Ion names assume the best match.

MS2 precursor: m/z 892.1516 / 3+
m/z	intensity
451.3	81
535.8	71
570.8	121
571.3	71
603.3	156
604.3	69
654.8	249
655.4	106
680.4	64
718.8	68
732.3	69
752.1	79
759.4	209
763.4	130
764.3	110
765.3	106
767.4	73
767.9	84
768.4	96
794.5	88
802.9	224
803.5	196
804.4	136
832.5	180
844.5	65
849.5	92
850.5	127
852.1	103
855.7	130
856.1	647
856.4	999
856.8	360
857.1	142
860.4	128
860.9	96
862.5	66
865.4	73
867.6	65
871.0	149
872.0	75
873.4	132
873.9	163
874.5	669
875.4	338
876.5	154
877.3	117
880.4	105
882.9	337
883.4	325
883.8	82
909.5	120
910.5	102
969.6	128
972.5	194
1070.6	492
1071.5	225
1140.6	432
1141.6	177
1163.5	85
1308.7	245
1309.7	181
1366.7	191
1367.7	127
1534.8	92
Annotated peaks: 804.4 -> y8, 875.4 -> y9, 972.5 -> y10, 1140.6 -> y12, 570.8 -> y12 2+, 1308.7 -> y14, 654.8 -> y14 2+, 718.8 -> y15 2+, 802.9 -> y17 2+, 759.4 -> b4, 856.4 -> b5, 969.6 -> b6, 535.8 -> b7 2+, 1366.7 -> b10, 732.3 -> b11 2+, 1534.8 -> b12, 767.9 -> b12 2+, 852.1 -> b14 2+, 844.5 -> y18-H2O 2+, 1070.6 -> b7 or b19 2+, 876.5 -> y9 isotope, 1141.6 -> y12 isotope, 1309.7 -> y14 isotope, 1367.7 -> b10 isotope
Call: [TMTpro]-QQPTPLTPAQPAPAPAPATTTGTR
Reliability: 90%
Close rivals: none
Theoretical neutral mass: 2673.4411 Da
Error: -3.0 ppm
Intensity explained: 45%
Bonds covered: 11 of 23
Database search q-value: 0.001
Taxon: Homo sapiens
Precursor neutral mass: 2673.433 Da
Order not shown by the fragments: Q1-T4, P8-A9, P13-A14, P17-R24

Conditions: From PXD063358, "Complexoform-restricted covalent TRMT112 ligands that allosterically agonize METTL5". Origin (species): Homo sapiens. Recorded for this sample: strain: Ramos; material: cells; extract: streptavidin enrichment of probe-labelled proteins (protein-directed ABPP); method: TMT multiplex, MS3, Orbitrap; multiplexed conditions: DMSO or competitors FWG-1A, FWG-1B, FWG-2A, FWG-2B (50 µM, 3 h) followed by alkyne probes FWG-3A, FWG-3B, FWG-4A, FWG-4B (10 µM, 1 h); fraction: 07. The sample was digested using trypsin. Fragmentation: CID. Fragment m/z values are accurate only to about 0.5.